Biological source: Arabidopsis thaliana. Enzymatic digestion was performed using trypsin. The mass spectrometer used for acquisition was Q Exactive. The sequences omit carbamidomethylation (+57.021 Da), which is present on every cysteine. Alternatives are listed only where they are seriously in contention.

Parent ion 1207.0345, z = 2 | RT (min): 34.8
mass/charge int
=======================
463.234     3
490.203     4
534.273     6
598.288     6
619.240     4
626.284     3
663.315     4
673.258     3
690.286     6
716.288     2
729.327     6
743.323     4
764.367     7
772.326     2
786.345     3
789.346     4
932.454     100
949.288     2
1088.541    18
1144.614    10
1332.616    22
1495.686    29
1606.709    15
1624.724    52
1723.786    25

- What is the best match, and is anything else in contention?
  M[+15.9949]LNDEAVEYEDGVPATEAQMGK
Estimated probability: 99%

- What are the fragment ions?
  463.234 (y4); 534.273 (y5 +A); 663.315 (y6 +E); 764.367 (y7 +T); 932.454 (y9 +PA); 1088.541 (y11 +GV); 1332.616 (y13 +ED); 1495.686 (y14 +Y); 1624.724 (y15 +E); 1723.786 (y16 +V); 490.203 (b4); 619.240 (b5 +E); 690.286 (b6 +A); 789.346 (b7 +V); 1606.709 (y15-H2O); 626.284 (b6-CH4SO); 673.258 (b6-NH3); 772.326 (b7-NH3); 598.288 (internal-PATEAQ)

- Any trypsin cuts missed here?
  Missed cleavages: none.

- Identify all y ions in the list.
  y4, y5, y6, y7, y9, y11, y13, y14, y15 and y16.

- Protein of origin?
  Cytochrome c1 1, heme protein, mitochondrial (CYC1-1, Q9LK29), residues 229 to 250 (shared; other genes: 1).